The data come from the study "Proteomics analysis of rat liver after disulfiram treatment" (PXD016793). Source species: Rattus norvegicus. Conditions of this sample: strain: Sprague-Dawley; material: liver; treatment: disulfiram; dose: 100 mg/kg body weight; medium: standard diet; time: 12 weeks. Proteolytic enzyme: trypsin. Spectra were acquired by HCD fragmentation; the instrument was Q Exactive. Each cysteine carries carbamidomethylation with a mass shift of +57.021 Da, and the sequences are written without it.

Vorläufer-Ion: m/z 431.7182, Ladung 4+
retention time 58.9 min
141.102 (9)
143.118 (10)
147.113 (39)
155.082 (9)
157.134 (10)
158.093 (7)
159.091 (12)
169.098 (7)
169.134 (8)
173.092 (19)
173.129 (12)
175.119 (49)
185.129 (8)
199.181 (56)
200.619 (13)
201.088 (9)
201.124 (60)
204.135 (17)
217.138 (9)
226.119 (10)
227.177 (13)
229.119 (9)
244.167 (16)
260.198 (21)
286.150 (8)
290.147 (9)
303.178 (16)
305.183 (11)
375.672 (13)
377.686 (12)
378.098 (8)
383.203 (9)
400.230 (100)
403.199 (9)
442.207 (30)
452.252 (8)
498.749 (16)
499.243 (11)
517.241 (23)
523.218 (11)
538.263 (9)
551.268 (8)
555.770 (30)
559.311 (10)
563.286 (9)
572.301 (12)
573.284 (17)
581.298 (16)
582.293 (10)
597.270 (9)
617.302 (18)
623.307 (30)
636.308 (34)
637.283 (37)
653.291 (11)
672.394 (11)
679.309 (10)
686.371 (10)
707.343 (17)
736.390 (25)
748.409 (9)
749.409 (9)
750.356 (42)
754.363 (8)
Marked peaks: 175.119 is y1 | 303.178 is y2 | 400.230 is y3 | 200.619 is y3^2 | 617.302 is b5 | 754.363 is b6 | 377.686 is b6^2 | 442.207 is b7^2 | 498.749 is b8^2 | 555.770 is b9^2 | 158.093 is y1-17 | 286.150 is y2-17 | 383.203 is y3-17
Peptide matches:
- SRFPEHELNVDPQR: very strong, 99%
Modifications: none
Error: -0.1 ppm
Bonds covered: 8 of 13
Protein: Hypoxia up-regulated protein 1 (Hyou1, Q63617)
Observed mass: 1722.844 Da
Order taken from the database: S1-E5, V10-D11